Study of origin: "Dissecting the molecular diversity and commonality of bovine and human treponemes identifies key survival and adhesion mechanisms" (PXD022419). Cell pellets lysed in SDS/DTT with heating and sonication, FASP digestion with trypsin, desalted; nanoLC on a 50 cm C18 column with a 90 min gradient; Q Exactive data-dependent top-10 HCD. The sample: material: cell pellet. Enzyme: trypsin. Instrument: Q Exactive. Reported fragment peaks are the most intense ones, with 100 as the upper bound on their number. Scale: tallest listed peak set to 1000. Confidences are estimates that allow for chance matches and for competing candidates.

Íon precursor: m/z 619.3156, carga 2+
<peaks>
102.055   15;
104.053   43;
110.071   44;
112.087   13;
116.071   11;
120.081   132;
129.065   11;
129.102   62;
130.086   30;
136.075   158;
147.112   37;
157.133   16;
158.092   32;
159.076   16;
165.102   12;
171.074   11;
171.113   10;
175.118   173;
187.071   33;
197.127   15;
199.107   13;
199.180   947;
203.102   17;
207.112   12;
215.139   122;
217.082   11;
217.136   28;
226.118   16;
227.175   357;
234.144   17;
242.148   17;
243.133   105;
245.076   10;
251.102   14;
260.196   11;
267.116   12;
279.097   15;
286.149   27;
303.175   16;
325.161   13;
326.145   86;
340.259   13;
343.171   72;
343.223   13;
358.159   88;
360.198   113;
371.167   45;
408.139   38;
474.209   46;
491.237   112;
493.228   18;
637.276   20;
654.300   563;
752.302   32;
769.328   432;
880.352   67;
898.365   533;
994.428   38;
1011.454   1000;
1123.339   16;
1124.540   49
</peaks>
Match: LILEDYMGQR (confidence 0.99)
PTMs: none
Matched intensity: 87%
Bonds covered: 9 of 9
Protein match: Flagellar filament outer layer protein FlaA (HMPREF9195_00015, A0AA87NS52)
Location: 148-157
Measured neutral mass: 1236.617 Da
Marked peaks: y8 at 1011.454, a2 at 199.180, y5 at 654.300, y7 at 898.365, y6 at 769.328, b2 at 227.175, y1 at 175.118, imm Y at 136.075, int. LE-CO at 215.139, y3 at 360.198, y4 at 491.237, int. LE at 243.133, int. LED at 358.159, y3-NH3 at 343.171, y7-H2O at 880.352, y9 at 1124.540, y4-NH3 at 474.209, imm M at 104.053, int. EDY at 408.139, y8-NH3 at 994.428, y1-NH3 at 158.092, y6-NH3 at 752.302, y2-NH3 at 286.149, y5-NH3 at 637.276, y2 at 303.175, int. DY at 279.097, imm E at 102.055, int. DY-CO at 251.102, imm R-NH3 at 112.087, b3 at 340.259, int. ED-CO at 217.082, int. ED at 245.076